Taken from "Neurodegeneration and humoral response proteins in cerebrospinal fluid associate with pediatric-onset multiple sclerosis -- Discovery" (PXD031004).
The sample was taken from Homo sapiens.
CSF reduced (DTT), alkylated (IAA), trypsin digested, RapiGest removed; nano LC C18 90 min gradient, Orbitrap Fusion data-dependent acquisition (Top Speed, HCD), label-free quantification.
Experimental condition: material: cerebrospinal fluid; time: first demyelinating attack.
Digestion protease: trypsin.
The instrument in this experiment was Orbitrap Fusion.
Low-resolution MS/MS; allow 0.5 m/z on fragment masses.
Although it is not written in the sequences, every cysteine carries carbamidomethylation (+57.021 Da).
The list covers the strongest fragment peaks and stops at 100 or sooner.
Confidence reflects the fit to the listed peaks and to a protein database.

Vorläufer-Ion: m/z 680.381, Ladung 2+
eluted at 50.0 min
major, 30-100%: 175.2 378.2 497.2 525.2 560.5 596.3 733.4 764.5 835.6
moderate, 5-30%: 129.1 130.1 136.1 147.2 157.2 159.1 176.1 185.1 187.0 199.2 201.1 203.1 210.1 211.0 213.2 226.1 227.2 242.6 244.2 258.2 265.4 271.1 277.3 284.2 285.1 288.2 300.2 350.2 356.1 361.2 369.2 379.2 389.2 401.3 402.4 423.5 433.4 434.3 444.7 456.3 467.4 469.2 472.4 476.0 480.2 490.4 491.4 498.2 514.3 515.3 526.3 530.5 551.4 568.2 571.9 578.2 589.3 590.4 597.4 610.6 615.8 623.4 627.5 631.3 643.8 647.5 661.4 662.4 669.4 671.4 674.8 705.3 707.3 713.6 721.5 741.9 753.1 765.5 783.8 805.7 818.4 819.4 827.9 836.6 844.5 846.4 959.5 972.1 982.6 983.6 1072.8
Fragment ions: y1 +R (175.2), y4 +DVT (490.4), y7 +RLS (846.4), y8 +I (959.5), y9 +I (1072.8), b2 +EG (187.0), b3 +T (288.2), b4 +I (401.3), b5 +I (514.3), y1-H2O (157.2), y2-H2O (258.2), y4-H2O (472.4), a2 (159.1), prec-H2O²⁺ (671.4), b4 13C (402.4), b5 13C (515.3)
Putative peptide: EGTIIRLSDVTR
Conf.: very likely, 90%
Modified residues: none | Molecular formula: C57H102N18O20 | Theoretical neutral mass: 1358.7518 Da | Matched intensity: 17% | Cleavages seen: 6 of 11 | Measured neutral mass: 1358.747 Da